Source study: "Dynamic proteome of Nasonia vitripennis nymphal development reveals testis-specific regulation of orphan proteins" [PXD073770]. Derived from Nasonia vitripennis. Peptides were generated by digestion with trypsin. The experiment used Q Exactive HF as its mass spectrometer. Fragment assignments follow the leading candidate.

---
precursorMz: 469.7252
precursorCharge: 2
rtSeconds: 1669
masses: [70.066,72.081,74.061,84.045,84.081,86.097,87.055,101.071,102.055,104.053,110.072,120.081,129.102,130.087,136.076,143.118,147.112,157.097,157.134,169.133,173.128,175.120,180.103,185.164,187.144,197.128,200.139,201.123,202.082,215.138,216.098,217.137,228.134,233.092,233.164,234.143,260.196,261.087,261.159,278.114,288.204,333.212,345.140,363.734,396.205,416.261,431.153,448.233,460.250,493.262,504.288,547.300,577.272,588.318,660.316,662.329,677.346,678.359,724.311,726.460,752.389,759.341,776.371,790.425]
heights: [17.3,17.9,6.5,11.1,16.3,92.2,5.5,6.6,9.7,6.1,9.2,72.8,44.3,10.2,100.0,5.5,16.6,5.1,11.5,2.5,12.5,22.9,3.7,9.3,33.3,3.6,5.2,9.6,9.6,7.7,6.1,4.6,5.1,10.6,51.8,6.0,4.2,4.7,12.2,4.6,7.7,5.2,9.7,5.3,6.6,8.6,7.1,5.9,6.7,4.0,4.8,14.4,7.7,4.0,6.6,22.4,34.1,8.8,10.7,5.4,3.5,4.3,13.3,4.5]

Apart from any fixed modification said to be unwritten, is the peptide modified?
Yes. Reportable: oxidation on M3 and carbamidomethylation on C5.

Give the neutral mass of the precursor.
Using (m/z − 1.00728) × 2, the mass is 937.436 Da.

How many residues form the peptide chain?
A total of 7 residues.

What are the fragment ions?
74.06: a1
84.05: immonium E-H2O
86.10: immonium L/I
102.06: immonium E
104.05: immonium M
175.12: y1
187.14: a2
197.13: b2-H2O
215.14: b2
288.20: y2
448.23: y3
577.27: y4
660.32: y5-CH4SO
724.31: y5

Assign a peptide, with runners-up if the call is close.
TLM[Oxidation]EC[Carbamidomethyl]LR
Probability: 99%

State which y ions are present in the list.
y1, y2, y3, y4 and y5.